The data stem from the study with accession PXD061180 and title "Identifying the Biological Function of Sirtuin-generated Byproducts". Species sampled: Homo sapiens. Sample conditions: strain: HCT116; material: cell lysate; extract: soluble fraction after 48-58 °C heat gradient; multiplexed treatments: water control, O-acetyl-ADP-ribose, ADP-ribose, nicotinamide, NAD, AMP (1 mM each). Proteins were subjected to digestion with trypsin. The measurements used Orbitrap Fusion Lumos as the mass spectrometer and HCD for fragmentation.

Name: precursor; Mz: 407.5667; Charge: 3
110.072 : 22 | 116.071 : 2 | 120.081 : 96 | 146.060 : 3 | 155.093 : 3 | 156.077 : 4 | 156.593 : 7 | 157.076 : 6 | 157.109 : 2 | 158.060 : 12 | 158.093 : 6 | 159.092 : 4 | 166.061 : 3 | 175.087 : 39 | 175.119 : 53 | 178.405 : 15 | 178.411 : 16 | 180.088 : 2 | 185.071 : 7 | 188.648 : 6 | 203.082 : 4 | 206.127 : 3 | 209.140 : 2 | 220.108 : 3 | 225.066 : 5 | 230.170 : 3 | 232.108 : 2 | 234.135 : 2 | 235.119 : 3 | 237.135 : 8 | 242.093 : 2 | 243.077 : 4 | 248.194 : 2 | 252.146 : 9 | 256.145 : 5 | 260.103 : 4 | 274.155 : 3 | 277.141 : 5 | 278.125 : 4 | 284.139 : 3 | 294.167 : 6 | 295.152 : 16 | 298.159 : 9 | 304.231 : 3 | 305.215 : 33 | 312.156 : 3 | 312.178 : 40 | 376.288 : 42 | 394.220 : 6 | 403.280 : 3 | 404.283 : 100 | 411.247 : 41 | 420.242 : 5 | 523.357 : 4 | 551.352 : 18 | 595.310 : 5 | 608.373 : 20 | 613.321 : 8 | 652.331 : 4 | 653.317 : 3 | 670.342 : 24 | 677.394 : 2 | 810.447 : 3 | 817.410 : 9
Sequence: [TMTpro]-VFGW[Oxidation]VHR
Confidence: 90%
Modifications: a TMTpro tag on the N-terminus and oxidation on W4 | Molecular formula: C52[13C]7H86N14[15N]2O12 | Matched intensity: 74% | Bonds covered: 6 of 6 | Protein's organism: Homo sapiens | Observed mass: 1219.678 Da | Residues whose order the peaks leave open: none
Annotation:
110.072 : 22 "imm. H" | 116.071 : 2 "?" | 120.081 : 96 "imm. F" | 146.060 : 3 "?" | 155.093 : 3 "?" | 156.077 : 4 "?" | 156.593 : 7 "y2++" | 157.076 : 6 "?" | 157.109 : 2 "y1-H2O" | 158.060 : 12 "?" | 158.093 : 6 "y1-NH3" | 159.092 : 4 "imm. W" | 166.061 : 3 "?" | 175.087 : 39 "?" | 175.119 : 53 "y1" | 178.405 : 15 "?" | 178.411 : 16 "?" | 180.088 : 2 "?" | 185.071 : 7 "?" | 188.648 : 6 "?" | 203.082 : 4 "?" | 206.127 : 3 "y3++" | 209.140 : 2 "int. VH-CO" | 220.108 : 3 "?" | 225.066 : 5 "?" | 230.170 : 3 "?" | 232.108 : 2 "int. GW[Oxidation]-CO" | 234.135 : 2 "?" | 235.119 : 3 "?" | 237.135 : 8 "int. VH" | 242.093 : 2 "?" | 243.077 : 4 "?" | 248.194 : 2 "?" | 252.146 : 9 "?" | 256.145 : 5 "?" | 260.103 : 4 "int. GW[Oxidation]" | 274.155 : 3 "?" | 277.141 : 5 "?" | 278.125 : 4 "?" | 284.139 : 3 "?" | 294.167 : 6 "y2-H2O" | 295.152 : 16 "y2-NH3" | 298.159 : 9 "?" | 304.231 : 3 "?" | 305.215 : 33 "tag ion" | 312.156 : 3 "?" | 312.178 : 40 "y2" | 376.288 : 42 "a1" | 394.220 : 6 "y3-NH3" | 403.280 : 3 "?" | 404.283 : 100 "b1" | 411.247 : 41 "y3" | 420.242 : 5 "?" | 523.357 : 4 "a2" | 551.352 : 18 "b2" | 595.310 : 5 "y4-H2O" | 608.373 : 20 "b3" | 613.321 : 8 "y4" | 652.331 : 4 "?" | 653.317 : 3 "y5-NH3" | 670.342 : 24 "y5" | 677.394 : 2 "?" | 810.447 : 3 "b4" | 817.410 : 9 "y6"